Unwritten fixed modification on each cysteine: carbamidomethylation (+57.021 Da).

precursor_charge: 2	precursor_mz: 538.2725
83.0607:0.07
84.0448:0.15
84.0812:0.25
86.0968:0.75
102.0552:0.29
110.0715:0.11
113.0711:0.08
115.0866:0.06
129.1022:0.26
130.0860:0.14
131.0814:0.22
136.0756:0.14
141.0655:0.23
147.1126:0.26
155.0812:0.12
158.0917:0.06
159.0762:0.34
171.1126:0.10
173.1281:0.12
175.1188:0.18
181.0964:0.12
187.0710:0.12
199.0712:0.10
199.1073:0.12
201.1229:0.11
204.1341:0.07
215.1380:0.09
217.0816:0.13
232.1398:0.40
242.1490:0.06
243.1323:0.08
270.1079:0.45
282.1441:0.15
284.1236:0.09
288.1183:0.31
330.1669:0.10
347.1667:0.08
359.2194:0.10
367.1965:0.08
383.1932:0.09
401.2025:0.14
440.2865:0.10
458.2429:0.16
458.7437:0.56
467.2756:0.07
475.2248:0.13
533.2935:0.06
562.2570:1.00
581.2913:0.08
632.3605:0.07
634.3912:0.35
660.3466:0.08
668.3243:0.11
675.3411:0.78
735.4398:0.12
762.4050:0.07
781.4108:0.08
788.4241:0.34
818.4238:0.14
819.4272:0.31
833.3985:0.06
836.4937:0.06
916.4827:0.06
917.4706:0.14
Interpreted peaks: y(1) (175.1188); y(2) (232.1398); y(3) (347.1667); y(4) (475.2248); y(5) (562.2570); y(6) (675.3411); y(7) (788.4241); y(8) (917.4706); b(2) (159.0762); b(3) (288.1183); b(4) (401.2025); y(1)-NH3 (158.0917); b(2)-H2O (141.0655); b(3)-H2O (270.1079); b(4)-H2O (383.1932); a(2) (131.0814); int. LS-CO (173.1281); int. SE-H2O (199.0712); int. LS (201.1229); int. EL-CO (215.1380); int. SE (217.0816); int. EL (243.1323); int. SEL (330.1669); Imm-E-H2O (84.0448); Imm-L/I (86.0968); Imm-E (102.0552)
Candidate: ASELLSQDGR
Assignment confidence: 99%
Other possibilities: n/a
Modifications: none | Elemental formula: C43H74N14O18 | Protein: Serine/threonine-protein phosphatase 2A 56 kDa regulatory subunit gamma isoform (Ppp2r5c, Q60996) | Location: 515-524 | Protein's organism: Mus musculus | Measured neutral mass: 1074.530 Da | Order not fixed by the main ion series: A1-S2

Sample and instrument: The sample derives from Mus musculus. Sample conditions: material: whole brain; genotype: microglia-specific Grb2 knockout (Cx3cr1-Cre Grb2 fl/fl); health: hydrocephalus. The peptides result from digestion with trypsin. Acquisition details: instrument Q Exactive Plus, fragmentation HCD.